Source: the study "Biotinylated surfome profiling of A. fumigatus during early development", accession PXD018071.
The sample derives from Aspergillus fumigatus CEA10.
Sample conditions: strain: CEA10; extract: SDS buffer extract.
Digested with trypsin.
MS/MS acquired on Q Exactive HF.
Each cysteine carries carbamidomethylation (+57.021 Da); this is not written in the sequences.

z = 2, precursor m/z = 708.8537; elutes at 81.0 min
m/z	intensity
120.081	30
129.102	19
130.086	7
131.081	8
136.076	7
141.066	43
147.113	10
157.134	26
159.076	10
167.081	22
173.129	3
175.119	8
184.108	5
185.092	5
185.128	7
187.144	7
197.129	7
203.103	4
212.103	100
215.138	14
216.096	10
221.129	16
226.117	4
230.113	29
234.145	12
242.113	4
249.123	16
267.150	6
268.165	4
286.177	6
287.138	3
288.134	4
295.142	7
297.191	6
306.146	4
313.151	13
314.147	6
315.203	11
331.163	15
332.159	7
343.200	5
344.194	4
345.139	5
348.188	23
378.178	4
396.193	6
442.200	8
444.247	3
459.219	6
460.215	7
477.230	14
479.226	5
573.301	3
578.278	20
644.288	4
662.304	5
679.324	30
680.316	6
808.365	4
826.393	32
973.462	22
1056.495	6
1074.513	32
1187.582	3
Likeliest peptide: GTAITFFTTENSK (0.99)
Modified residues: none; Chemical formula: C63H97N15O22; Precursor error: -0.3 ppm; Cleavages seen: 11 of 12; Source protein: ATP-dependent RNA helicase dbp2 (dbp2, Q4X195); Residues: 466-478
Interpreted peaks: imm. F at 120.08, y1-H2O at 129.10, y1-NH3 at 130.09, a2 at 131.08, b2-H2O at 141.07, y1 at 147.11, internal AI-CO at 157.13, b2 at 159.08, internal TT-H2O at 185.09, internal AI at 185.13, internal IT-CO at 187.14, internal IT-H2O at 197.13, internal TT at 203.10, b3-H2O at 212.10, internal IT at 215.14, internal TF-CO at 221.13, b3 at 230.11, y2 at 234.15, internal TF at 249.12, internal FF-CO at 267.15, internal TAI-H2O at 268.17, internal TAI at 286.18, internal FF at 295.14, a4 at 315.20, y3-NH3 at 331.16, b4 at 343.20, internal TEN at 345.14, y3 at 348.19, internal TFF at 396.19, b5 at 444.25, y4-H2O at 459.22, y4 at 477.23, b6-H2O at 573.30, y5 at 578.28, y6-NH3 at 662.30, y6 at 679.32, y7 at 826.39, y8 at 973.46, y9-H2O at 1056.50, y9 at 1074.51